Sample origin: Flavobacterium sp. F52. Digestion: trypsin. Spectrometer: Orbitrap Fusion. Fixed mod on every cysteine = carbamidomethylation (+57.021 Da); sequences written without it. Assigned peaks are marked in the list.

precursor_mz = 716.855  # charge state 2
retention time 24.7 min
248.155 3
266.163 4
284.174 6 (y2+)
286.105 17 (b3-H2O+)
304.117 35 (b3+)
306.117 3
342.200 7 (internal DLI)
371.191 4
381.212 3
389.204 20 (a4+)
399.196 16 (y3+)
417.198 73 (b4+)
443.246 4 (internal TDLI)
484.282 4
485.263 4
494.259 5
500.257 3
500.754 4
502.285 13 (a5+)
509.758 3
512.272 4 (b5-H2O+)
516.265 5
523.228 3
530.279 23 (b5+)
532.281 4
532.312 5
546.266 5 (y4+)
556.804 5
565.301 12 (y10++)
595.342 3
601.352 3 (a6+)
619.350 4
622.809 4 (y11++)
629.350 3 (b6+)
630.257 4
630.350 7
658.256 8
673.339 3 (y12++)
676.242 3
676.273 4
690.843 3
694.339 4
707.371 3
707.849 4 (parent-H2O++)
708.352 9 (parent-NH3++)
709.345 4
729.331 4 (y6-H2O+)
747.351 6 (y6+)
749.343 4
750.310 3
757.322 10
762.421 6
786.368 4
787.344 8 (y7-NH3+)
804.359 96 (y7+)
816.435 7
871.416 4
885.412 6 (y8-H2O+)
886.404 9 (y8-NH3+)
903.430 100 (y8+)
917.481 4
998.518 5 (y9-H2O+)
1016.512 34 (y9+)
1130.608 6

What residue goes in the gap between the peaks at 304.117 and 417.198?
Taking the difference yields 113.081, in agreement with leucine or isoleucine (L/I), residue mass 113.084.

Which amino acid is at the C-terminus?
Residue: lysine (K).

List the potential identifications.
STDLIVGNSFDHK [0.99]